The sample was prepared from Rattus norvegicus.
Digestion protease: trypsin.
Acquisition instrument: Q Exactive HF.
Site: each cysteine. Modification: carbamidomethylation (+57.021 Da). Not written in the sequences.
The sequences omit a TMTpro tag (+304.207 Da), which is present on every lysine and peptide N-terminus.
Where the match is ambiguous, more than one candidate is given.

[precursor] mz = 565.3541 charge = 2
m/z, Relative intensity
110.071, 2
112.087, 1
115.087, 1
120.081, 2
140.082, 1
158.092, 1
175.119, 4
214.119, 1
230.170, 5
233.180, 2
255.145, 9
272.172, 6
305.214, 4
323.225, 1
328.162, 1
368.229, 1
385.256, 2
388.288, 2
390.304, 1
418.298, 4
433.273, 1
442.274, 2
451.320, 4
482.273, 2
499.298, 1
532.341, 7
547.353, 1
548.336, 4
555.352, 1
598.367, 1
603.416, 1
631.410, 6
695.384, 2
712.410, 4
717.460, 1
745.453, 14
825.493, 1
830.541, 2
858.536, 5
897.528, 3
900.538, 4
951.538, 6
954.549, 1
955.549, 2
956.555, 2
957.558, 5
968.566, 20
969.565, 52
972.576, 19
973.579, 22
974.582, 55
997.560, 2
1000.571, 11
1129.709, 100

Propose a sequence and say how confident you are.
LNVNLPR
P(correct): 0.99

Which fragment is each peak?
| m/z | ion |
|---|---|
| 175.119 | y(1) +R |
| 272.172 | y(2) +P |
| 385.256 | y(3) +L |
| 499.298 | y(4) +N |
| 598.367 | y(5) +V |
| 712.410 | y(6) +N |
| 418.298 | b(1) +L |
| 532.341 | b(2) +N |
| 631.410 | b(3) +V |
| 745.453 | b(4) +N |
| 858.536 | b(5) +L |
| 158.092 | y(1)-NH3 |
| 255.145 | y(2)-NH3 |
| 368.229 | y(3)-NH3 |
| 482.273 | y(4)-NH3 |
| 695.384 | y(6)-NH3 |
| 390.304 | a(1) |
| 603.416 | a(3) |
| 717.460 | a(4) |
| 830.541 | a(5) |
| 112.087 | imm R-NH3 |
| 305.214 | tag ion |

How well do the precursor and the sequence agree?
The theoretical value, m/z 565.3543, yields a relative error of -0.3 ppm.

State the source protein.
Phosphoinositide phospholipase C (Plch1, A0A096MJ91), residues 174 to 180; the same sequence is also encoded elsewhere (other genes: 1).

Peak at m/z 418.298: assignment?
The peak at m/z 418.298 is b(1): the first residue (L), charge 1+.

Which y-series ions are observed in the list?
y1, y2, y3, y4, y5 and y6.